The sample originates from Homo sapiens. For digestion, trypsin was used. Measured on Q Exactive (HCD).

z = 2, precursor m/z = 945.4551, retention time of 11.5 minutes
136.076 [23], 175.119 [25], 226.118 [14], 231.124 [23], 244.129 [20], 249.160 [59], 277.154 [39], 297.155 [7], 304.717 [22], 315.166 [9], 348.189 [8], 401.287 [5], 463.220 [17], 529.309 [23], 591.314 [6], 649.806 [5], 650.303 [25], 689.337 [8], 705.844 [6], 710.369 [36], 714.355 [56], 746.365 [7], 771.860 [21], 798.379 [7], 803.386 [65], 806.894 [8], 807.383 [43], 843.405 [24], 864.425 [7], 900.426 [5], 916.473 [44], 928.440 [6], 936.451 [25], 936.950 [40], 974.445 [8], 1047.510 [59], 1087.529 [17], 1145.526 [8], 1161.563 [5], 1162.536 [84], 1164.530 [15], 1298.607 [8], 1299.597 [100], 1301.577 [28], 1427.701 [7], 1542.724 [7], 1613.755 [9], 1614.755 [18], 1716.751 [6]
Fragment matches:
mz,ion
175.119,y1
529.309,y4
689.337,y5
746.365,y6
803.386,y7
916.473,y8
1047.510,y9
1162.536,y10
1299.597,y11
650.303,y11²⁺
1427.701,y12
714.355,y12²⁺
1542.724,y13
771.860,y13²⁺
1613.755,y14
807.383,y14²⁺
277.154,b2
348.189,b3
463.220,b4
591.314,b5
843.405,b7
974.445,b8
1087.529,b9
1145.526,y10-NH3
705.844,y12-NH3²⁺
798.379,y14-H2O²⁺
710.369,b6-H2O
249.160,a2
936.451,p-H2O²⁺
936.950,p-NH3²⁺
244.129,DK internal
315.166,ADK internal
136.076,immonium Y
Proposed peptide: YIADKHN[Deamidated]MLGGC[Carbamidomethyl]PKER [very strong, 99%]
Precursor error: +1.7 ppm; Intensity explained: 84%; Cleavages seen: 12 of 15; Source protein: Glutathione S-transferase class-mu 26 kDa isozyme (P08515); Stretches of unproven order: Y1-I2, P13-E15